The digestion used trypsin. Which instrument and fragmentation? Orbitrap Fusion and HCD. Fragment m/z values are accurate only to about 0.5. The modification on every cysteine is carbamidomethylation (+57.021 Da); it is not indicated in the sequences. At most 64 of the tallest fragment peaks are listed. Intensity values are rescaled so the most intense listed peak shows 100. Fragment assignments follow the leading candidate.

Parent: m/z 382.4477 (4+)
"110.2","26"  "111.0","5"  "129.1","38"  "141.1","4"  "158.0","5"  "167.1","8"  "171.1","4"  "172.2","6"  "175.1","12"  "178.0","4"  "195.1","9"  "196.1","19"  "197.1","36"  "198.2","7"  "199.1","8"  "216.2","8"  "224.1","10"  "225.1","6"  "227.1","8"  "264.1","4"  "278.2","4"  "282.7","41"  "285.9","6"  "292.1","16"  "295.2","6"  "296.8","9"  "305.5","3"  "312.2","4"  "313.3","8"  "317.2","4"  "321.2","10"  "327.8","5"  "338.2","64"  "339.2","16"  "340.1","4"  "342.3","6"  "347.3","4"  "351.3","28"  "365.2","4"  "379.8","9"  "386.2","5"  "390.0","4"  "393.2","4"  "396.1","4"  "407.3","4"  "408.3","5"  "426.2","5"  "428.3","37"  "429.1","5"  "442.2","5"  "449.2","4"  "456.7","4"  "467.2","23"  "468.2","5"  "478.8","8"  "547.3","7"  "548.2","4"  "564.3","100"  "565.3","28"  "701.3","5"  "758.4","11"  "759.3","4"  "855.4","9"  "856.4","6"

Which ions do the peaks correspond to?
175.1 = y1, 338.2 = y2, 467.2 = y3, 564.3 = y4, 282.7 = y4++, 701.3 = y5, 351.3 = y5++, 758.4 = y6, 379.8 = y6++, 855.4 = y7, 428.3 = y7++, 478.8 = y8++, 321.2 = y2-NH3, 449.2 = y3-H2O, 547.3 = y4-NH3, 224.1 = b2-H2O, 426.2 = b4-NH3, 110.2 = Imm-H, 468.2 = y3 iso1, 565.3 = y4 iso1, 759.3 = y6 iso1, 856.4 = y7 iso1

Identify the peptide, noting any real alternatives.
QLNSKTPGHPEYR, secure, 99%

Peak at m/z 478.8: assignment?
The ion y8++ accounts for m/z 478.8: the last 8 residues (TPGHPEYR), charge 2+.

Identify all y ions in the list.
y1, y2, y3, y4, y5, y6, y7 and y8.